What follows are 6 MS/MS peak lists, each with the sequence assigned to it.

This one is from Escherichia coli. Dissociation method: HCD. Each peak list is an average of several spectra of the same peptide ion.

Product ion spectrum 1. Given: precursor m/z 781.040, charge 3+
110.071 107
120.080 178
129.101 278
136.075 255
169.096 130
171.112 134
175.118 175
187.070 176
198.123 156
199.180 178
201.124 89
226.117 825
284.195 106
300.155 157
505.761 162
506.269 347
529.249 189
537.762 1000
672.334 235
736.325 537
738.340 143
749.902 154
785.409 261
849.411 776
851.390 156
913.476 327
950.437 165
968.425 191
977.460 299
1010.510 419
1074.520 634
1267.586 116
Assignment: DALM(ox)KYETIDAPQIDDLM(ox)AR
Confidence in the match: near certain
Modifications: oxidation on M4 and oxidation on M18
Chemical formula: C99H161N25O36S2
Bond coverage: 10 of 19
Organism: Escherichia coli
Ion assignments: 136.075: Imm-Y | 169.096: internal-AP | 175.118: y_1 | 187.070: b_2 | 198.123: internal-PQ-28 | 226.117: internal-PQ | 300.155: b_3 | 505.761: y_9-64^2+ | 506.269: y_4 | 529.249: y_9-17^2+ | 537.762: y_9^2+ | 672.334: y_6-64 | 736.325: y_6 | 738.340: b_6 | 785.409: y_7-64 | 849.411: y_7 | 913.476: y_8-64 | 950.437: b_8-18 | 968.425: b_8 | 977.460: y_8 | 1010.510: y_9-64 | 1074.520: y_9 | 1267.586: b_11

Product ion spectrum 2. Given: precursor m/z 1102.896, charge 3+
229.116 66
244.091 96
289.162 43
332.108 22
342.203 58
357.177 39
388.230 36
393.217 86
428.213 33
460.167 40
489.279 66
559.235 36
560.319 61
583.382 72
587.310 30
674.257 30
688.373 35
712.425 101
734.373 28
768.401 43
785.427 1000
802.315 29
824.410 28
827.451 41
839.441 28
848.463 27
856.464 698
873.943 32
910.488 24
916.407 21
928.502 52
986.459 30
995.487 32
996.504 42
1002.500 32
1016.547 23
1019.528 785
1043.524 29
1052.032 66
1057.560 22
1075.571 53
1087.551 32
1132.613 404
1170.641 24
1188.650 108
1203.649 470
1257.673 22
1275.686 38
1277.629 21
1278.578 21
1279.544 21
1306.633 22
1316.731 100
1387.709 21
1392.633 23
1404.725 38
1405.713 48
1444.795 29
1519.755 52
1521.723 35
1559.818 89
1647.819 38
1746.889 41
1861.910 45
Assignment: DLIKIEN(deam)TFLSEDQVDQ(deam)LALYAPQATVNR
Confidence in the match: very likely
Modifications: deamidation on N7 and deamidation on Q17
Chemical formula: C146H232N36O51
Bond coverage: 25 of 28
Organism: Escherichia coli
Ion assignments: 229.116: b_2 | 244.091: internal-DQ | 289.162: y_2 | 332.108: internal-SED | 342.203: b_3 | 388.230: y_3 | 393.217: y_7^2+ | 460.167: internal-SEDQ | 489.279: y_4 | 560.319: y_5 | 583.382: b_5 | 688.373: y_6 | 712.425: b_6 | 768.401: y_7-17 | 785.427: y_7 | 824.410: b_14^2+ | 827.451: b_7 | 839.441: y_8-17 | 856.464: y_8 | 873.943: b_15^2+ | 910.488: b_8-18 | 928.502: b_8 | 1002.500: y_9-17 | 1019.528: y_9 | 1043.524: b_18-18^2+ | 1057.560: b_9-18 | 1075.571: b_9 | 1132.613: y_10 | 1170.641: b_10-18 | 1188.650: b_10 | 1203.649: y_11 | 1257.673: b_11-18 | 1275.686: b_11 | 1316.731: y_12 | 1387.709: b_12-17 | 1404.725: b_12 | 1405.713: b_12 isotope | 1519.755: b_13 | 1647.819: b_14 | 1746.889: b_15 | 1861.910: b_16

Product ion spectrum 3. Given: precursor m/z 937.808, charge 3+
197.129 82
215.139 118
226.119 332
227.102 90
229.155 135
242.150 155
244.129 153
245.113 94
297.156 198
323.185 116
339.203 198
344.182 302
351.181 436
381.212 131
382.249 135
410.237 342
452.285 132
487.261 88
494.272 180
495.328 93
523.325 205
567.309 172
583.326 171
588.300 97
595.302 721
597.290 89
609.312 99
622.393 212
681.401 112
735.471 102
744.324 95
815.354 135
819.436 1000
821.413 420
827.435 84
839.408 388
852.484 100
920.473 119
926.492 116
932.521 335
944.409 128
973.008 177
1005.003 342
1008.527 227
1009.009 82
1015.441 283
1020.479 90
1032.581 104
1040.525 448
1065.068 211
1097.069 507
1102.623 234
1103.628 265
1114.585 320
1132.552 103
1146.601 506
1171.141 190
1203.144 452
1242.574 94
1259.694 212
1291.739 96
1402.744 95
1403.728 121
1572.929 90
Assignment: AVAFETGDIDLLYGN(deam)EGLLPLDTFAR
Confidence in the match: very likely
Modifications: deamidation on N15
Chemical formula: C128H195N29O42
Bond coverage: 8 of 25
Organism: Escherichia coli
Ion assignments: 242.150: b_3 | 494.272: y_4 | 819.436: y_7 | 932.521: y_8 | 1097.069: y_20^2+ | 1102.623: y_10 | 1103.628: y_10 isotope | 1132.552: b_11 | 1403.728: y_13

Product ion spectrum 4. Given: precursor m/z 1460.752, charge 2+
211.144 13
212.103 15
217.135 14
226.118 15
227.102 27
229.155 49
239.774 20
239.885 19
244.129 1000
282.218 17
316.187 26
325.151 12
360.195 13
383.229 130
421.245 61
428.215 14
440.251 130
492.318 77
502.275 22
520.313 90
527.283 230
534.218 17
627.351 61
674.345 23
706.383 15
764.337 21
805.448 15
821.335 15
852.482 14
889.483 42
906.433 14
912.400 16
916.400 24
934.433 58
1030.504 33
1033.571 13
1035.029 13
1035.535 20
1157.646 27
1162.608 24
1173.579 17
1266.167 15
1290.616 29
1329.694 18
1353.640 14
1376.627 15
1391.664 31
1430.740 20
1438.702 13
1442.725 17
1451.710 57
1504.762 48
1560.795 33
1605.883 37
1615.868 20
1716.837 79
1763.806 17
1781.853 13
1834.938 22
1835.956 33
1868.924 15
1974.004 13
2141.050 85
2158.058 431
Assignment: APAPAAGVKEVNVPDIGGDEVEVTEVMVK
Confidence in the match: very likely
Modifications: none
Chemical formula: C127H210N32O44S
Bond coverage: 8 of 28
Organism: Escherichia coli
Ion assignments: 229.155: y_2-17 | 360.195: y_3-17 | 706.383: y_6 | 805.448: y_7 | 1033.571: y_9 | 1162.608: y_10 | 1391.664: y_13 | 1504.762: y_14 | 1716.837: y_16 | 2141.050: y_20-17 | 2158.058: y_20

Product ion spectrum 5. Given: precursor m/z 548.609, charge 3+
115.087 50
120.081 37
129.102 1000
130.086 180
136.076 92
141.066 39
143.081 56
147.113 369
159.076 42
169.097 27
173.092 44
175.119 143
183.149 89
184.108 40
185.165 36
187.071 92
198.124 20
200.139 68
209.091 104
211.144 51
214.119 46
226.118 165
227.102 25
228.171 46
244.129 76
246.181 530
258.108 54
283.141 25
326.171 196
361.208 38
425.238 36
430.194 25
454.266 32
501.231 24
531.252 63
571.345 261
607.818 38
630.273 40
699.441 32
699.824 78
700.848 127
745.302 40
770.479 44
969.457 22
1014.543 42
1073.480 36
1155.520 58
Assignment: DKGEAEN(deam)EAKPIDVK
Confidence in the match: near certain
Modifications: deamidation on N7
Chemical formula: C69H114N18O28
Bond coverage: 11 of 14
Organism: Escherichia coli
Ion assignments: 129.102: y_1-18 | 130.086: y_1-17 | 147.113: y_1 | 159.076: internal-GE-28 | 183.149: internal-PI-28 | 187.071: internal-GE | 200.139: internal-AK | 211.144: internal-PI | 226.118: b_2-18 | 227.102: b_2-17 | 228.171: y_2-18 | 244.129: b_2 | 246.181: y_2 | 258.108: internal-GEA | 283.141: b_3-18 | 326.171: internal-PID | 361.208: y_3 | 425.238: internal-PIDV | 430.194: b_4 | 454.266: internal-KPID | 501.231: b_5 | 571.345: y_5 | 607.818: y_11^2+ | 630.273: b_6 | 699.441: y_6 | 699.824: b_13^2+ | 700.848: y_13^2+ | 745.302: b_7 | 770.479: y_7 | 1014.543: y_9 | 1073.480: b_10

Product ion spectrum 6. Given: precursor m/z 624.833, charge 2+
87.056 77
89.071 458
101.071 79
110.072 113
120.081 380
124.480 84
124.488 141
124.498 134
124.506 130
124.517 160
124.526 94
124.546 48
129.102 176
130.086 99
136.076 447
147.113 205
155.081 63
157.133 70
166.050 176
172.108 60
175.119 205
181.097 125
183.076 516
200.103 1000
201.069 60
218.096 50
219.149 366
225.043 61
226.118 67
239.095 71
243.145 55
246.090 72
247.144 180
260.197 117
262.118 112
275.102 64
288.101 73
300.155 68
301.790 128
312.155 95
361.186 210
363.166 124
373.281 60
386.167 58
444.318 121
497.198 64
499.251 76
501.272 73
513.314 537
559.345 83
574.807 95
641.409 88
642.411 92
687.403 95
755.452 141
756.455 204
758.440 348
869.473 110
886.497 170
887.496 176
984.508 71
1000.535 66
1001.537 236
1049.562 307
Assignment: AQYQAQDALIK
Confidence in the match: near certain
Modifications: none
Chemical formula: C55H89N15O18
Bond coverage: 9 of 10
Organism: Escherichia coli
Ion assignments: 101.071: Imm-Q | 129.102: y_1-18 | 130.086: y_1-17 | 136.076: Imm-Y | 147.113: y_1 | 172.108: a_2 | 183.076: b_2-17 | 200.103: b_2 | 260.197: y_2 | 300.155: internal-DAL | 363.166: b_3 | 373.281: y_3 | 386.167: internal-AQDA | 444.318: y_4 | 559.345: y_5 | 687.403: y_6 | 758.440: y_7 | 869.473: y_8-17 | 886.497: y_8 | 887.496: y_8 isotope | 1049.562: y_9